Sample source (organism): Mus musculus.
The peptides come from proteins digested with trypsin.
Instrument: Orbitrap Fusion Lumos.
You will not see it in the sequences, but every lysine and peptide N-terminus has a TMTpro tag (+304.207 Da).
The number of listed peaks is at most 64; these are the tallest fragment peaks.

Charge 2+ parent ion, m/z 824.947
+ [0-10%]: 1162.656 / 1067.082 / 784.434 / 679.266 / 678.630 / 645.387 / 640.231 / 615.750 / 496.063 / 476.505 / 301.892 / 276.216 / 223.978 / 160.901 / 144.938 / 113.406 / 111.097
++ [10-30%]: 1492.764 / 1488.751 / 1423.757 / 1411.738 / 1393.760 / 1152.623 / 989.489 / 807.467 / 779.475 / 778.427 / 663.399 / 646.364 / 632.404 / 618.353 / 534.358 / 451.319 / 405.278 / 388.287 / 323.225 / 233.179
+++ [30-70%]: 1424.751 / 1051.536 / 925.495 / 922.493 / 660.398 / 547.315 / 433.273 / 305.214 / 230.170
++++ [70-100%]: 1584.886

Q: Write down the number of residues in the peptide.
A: The peptide has 8 residues.

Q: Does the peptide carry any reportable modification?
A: Yes, it has oxidation on M7.

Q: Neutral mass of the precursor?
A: Evaluating 2 × (m/z − 1.00728) gives 1647.879 Da.

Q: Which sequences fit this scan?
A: QNIFDEM[Oxidation]K
Est. probability: 99%

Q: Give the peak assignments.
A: b5 922.493, b2 547.315, intact tag 305.214, b3 660.398, y5-64 925.495, b1 433.273, b6 1051.536, y1 451.319, y2-64 534.358, y3-64 663.399, y4-64 778.427, a3 632.404, b4 807.467, a4 779.475, y7-64 1152.623, a1 405.278, y5 989.489

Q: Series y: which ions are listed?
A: y1 and y5.

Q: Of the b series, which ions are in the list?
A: b1, b2, b3, b4, b5 and b6.

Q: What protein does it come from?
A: Ubiquitin carboxyl-terminal hydrolase 47 (Usp47, Q8BY87), residues 21 to 28.